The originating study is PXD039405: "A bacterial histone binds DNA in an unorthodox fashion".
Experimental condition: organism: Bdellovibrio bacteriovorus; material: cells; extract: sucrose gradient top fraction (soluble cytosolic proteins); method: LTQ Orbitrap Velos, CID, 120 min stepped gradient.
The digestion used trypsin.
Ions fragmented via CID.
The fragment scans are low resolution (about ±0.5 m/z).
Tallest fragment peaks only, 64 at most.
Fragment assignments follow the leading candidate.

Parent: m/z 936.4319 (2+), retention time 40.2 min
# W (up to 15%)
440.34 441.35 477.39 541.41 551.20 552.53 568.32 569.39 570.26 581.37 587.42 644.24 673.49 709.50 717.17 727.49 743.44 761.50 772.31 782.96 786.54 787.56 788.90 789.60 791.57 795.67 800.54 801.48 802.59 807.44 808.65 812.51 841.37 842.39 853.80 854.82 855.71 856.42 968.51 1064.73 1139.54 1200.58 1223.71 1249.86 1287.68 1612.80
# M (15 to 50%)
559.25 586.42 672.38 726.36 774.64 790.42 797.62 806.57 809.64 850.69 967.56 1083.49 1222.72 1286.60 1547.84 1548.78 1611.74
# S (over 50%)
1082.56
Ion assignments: 586.42 = y5; 790.42 = y7; 1200.58 = y11; 850.69 = y15(2+); 559.25 = b5; 672.38 = b6; 967.56 = b9; 1082.56 = b10; 1139.54 = b11; 570.26 = b11(2+); 1286.60 = b12; 1611.74 = b15; 806.57 = b15(2+); 568.32 = y5-H2O; 541.41 = b5-H2O; 812.51 = b8-H2O; 587.42 = y5+i; 673.49 = b6+i; 791.57 = y7+i; 968.51 = b9+i; 1083.49 = b10+i; 1287.68 = b12+i; 1612.80 = b15+i
First choice: GDRTEIGTHDGM[Oxidation]PLDNK
Reliability: near certain
Calculated mass: 1870.8479 Da | Explained intensity: 48% | Backbone bonds with an ion: 8 of 16 | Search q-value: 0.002 | Taxon: Bdellovibrio bacteriovorus | Neutral mass: 1870.849 Da